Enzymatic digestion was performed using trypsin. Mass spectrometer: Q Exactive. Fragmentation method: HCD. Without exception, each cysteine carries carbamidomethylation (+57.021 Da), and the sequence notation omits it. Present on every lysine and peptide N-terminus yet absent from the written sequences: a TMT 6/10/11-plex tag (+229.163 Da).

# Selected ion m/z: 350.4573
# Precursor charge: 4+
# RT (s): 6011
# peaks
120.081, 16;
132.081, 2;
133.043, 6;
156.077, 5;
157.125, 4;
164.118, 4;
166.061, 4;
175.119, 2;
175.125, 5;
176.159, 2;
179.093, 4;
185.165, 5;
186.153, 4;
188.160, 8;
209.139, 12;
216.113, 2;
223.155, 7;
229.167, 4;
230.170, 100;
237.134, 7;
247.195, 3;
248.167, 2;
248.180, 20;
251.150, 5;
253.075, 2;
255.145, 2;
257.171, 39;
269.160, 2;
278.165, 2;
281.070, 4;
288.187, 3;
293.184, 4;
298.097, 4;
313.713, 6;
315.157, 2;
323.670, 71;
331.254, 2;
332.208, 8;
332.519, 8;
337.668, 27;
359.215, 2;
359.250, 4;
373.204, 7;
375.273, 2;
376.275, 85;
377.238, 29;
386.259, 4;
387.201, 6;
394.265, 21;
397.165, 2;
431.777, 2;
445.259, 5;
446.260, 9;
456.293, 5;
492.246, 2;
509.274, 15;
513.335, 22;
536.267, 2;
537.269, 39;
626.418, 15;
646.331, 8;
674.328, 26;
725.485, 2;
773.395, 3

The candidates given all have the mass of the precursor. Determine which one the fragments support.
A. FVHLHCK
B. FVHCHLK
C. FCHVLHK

Answer C: FCHVLHK. Matched b and y ion counts: 2 for A, 6 for B and 14 for C.

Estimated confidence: 99%
Explained peaks: y1 = 376.28 | y2 = 513.34 | y2^2 = 257.17 | y3 = 626.42 | y3^2 = 313.71 | y4 = 725.49 | y5^2 = 431.78 | y5^3 = 288.19 | b1 = 377.24 | b2 = 537.27 | b3 = 674.33 | b3^2 = 337.67 | b4 = 773.40 | b4^2 = 387.20 | y1-NH3 = 359.25 | a2 = 509.27 | a3 = 646.33 | int(HV-CO) = 209.14 | int(LH-CO) = 223.16 | int(HV) = 237.13 | int(LH) = 251.15 | int(CH) = 298.10 | int(CHV) = 397.17 | immonium F = 120.08 | immonium C(cam) = 133.04 | cleaved tag = 230.17